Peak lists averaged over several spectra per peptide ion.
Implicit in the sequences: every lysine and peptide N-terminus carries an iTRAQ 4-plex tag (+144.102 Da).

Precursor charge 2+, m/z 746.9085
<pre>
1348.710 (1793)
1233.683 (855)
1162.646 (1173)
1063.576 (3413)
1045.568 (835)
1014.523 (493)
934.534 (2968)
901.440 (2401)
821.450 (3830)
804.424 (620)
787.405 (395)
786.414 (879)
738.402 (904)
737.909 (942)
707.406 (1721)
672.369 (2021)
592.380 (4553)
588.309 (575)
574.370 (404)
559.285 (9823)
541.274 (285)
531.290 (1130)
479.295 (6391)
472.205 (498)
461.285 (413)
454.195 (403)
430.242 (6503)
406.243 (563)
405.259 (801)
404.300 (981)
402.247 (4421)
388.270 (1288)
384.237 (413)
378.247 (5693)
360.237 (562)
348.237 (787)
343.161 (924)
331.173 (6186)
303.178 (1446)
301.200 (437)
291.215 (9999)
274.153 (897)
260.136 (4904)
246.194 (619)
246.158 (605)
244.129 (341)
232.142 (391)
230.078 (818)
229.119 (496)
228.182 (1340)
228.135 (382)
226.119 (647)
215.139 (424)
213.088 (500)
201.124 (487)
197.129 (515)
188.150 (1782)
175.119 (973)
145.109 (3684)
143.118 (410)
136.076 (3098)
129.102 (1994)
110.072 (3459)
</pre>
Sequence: DAVEINDITSK (very strong)
Modifications: only the fixed ones | Chemical formula: C58[13C]6H109N15[15N]2O23 | Share of listed intensity explained: 79% | Bonds covered: 10 of 10 | Order not shown by the fragments: none
Annotated peaks:
mz,ion
145.11,intact tag
197.13,int IT-H2O
201.12,int VE-CO
215.14,int IT
228.14,int IN
229.12,int VE
230.08,int ND
232.14,a1
260.14,b1
291.22,y1
303.18,a2
331.17,b2
343.16,int IND
360.24,y2-H2O
378.25,y2
402.25,a3
430.24,b3
461.29,y3-H2O
472.21,int EIND
479.30,y3
531.29,a4
541.27,b4-H2O
559.29,b4
574.37,y4-H2O
592.38,y4
672.37,b5
707.41,y5
737.91,prec-H2O²⁺
738.40,prec-NH3²⁺
786.41,b6
787.41,b6 isotope
804.42,y6-NH3
821.45,y6
901.44,b7
934.53,y7
1014.52,b8
1045.57,y8-H2O
1063.58,y8
1162.65,y9
1233.68,y10

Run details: The sample is from Plasmodium falciparum. The method of fragmentation was HCD.